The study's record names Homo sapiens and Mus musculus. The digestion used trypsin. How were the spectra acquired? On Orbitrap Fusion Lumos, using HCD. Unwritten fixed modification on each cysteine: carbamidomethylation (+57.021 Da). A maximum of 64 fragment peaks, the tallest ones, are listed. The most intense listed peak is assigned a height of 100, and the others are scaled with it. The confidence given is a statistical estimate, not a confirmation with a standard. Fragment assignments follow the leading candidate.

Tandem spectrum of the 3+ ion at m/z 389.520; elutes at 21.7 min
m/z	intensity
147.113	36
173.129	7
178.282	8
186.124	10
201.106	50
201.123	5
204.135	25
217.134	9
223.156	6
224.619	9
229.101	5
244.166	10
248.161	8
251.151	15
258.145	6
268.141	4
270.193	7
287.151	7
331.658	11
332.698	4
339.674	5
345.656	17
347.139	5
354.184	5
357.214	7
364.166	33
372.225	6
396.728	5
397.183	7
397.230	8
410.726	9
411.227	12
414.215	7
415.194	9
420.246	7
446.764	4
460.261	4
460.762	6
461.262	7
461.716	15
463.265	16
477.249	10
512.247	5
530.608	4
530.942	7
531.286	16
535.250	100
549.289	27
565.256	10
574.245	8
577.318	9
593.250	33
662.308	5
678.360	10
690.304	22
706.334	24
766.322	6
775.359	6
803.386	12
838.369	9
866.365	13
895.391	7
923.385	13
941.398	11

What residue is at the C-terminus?
Lysine, K.

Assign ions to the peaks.
m/z 147.11: y1
m/z 204.14: y2
m/z 364.17: y3
m/z 477.25: y4
m/z 766.32: y6
m/z 461.72: y7(2+)
m/z 535.25: y8(2+)
m/z 690.30: b5
m/z 345.66: b5(2+)
m/z 803.39: b6
m/z 186.12: y2-H2O
m/z 347.14: y3-NH3
m/z 217.13: a2
m/z 662.31: a5
m/z 593.25: internal-FRCE

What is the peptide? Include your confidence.
PFRCEICGK - 99%

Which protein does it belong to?
Zinc finger and BTB domain-containing protein 34 (ZBTB34, Q8NCN2, Homo sapiens), residues 427 to 435.

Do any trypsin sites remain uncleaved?
1 left uncut: after R3.